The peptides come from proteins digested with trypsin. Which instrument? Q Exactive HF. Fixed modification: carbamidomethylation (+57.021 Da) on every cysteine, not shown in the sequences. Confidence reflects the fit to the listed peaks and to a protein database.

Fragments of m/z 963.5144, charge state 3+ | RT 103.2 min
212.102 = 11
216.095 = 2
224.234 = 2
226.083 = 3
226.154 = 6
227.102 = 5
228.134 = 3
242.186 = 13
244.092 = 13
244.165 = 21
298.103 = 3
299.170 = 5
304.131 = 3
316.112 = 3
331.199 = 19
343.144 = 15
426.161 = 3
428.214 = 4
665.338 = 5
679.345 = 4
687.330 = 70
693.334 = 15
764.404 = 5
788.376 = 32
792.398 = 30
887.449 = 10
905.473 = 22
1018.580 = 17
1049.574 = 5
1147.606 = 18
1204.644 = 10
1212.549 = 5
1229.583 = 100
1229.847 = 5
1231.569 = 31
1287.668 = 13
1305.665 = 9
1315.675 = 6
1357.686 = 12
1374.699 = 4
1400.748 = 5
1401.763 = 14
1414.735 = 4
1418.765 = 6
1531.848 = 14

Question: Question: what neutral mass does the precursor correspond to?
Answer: That works out to 2887.521 Da: (m/z − 1.00728) × 3.

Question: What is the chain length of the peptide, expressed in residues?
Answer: The peptide has 27 residues.

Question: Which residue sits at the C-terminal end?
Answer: Lysine, K.

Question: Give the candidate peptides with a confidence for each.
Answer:
1) ALNEQHVLLEGTLLKPNMVTPGSDSPK [very high]

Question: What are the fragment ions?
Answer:
- y12, 1229.58
- y7, 687.33
- y8, 788.38
- b7, 792.40
- b8, 905.47
- y2, 244.17
- y3, 331.20
- b10, 1147.61
- b9, 1018.58
- b6, 693.33
- internal-PNM, 343.14
- b13-NH3, 1401.76
- b14, 1531.85
- b12-H2O, 1287.67
- internal-LK, 242.19
- internal-NE, 244.09
- y13, 1357.69
- internal-PN, 212.10
- y9, 887.45
- b11, 1204.64
- b12, 1305.67
- b13, 1418.77
- y2-H2O, 226.15
- b13-H2O, 1400.75
- y12-NH3, 1212.55
- b3, 299.17
- a6, 665.34
- a7, 764.40
- b4, 428.21
- y13^2+, 679.35
- internal-NE-H2O, 226.08
- internal-LN, 228.13